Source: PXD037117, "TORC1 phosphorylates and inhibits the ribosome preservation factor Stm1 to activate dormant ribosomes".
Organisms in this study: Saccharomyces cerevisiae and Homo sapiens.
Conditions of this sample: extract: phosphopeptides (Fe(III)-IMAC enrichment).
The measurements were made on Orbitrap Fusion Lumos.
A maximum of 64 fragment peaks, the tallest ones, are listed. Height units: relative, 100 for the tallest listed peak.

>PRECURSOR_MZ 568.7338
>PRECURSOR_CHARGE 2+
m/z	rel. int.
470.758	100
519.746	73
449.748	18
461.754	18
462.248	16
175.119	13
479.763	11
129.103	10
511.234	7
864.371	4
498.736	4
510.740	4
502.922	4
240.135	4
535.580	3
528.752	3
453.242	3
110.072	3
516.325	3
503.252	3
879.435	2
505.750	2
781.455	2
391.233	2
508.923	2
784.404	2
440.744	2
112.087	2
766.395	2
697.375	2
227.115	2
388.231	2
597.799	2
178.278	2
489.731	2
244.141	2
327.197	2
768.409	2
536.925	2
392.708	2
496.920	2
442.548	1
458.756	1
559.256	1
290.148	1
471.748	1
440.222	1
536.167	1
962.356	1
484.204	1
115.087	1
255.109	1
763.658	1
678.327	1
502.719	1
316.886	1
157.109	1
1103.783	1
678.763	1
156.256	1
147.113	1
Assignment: no reliable match
Precursor neutral mass: 1135.453 Da